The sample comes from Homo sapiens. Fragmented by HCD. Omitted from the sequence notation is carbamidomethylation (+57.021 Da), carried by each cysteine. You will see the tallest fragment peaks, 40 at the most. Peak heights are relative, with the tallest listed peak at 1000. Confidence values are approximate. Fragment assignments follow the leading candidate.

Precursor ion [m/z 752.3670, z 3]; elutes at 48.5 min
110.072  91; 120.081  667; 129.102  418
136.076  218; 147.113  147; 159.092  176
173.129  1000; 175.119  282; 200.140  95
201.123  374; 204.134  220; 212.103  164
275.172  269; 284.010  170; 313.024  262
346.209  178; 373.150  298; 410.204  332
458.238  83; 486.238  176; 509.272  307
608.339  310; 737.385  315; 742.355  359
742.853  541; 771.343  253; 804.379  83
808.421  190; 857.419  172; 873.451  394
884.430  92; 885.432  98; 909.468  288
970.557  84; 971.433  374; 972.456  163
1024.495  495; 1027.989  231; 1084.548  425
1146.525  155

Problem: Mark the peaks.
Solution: 147.113 -> y1, 204.134 -> y2, 275.172 -> y3, 346.209 -> y4, 509.272 -> y5, 608.339 -> y6, 737.385 -> y7, 808.421 -> y8, 909.468 -> y9, 1024.495 -> y10, 1027.989 -> y19^2, 201.123 -> b2, 857.419 -> b8, 486.238 -> b9^2, 1084.548 -> b10, 129.102 -> y1-18, 173.129 -> a2, 110.072 -> Imm-H, 120.081 -> Imm-F, 136.076 -> Imm-Y

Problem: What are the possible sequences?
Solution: TVAYEHGVNLFDTAEVYAAGK (confidence 0.90)

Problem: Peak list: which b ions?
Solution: b2, b8, b9 and b10.

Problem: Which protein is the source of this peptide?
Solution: Voltage-gated potassium channel subunit beta-3 (KCNAB3, O43448), residues 115 to 135.

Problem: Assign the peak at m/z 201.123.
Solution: The ion b2 gives the peak at m/z 201.123; it corresponds to the first 2 residues (TV), charge 1+.

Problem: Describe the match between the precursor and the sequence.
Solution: Taking 752.3708 as the calculated m/z, the error equals -5.1 ppm.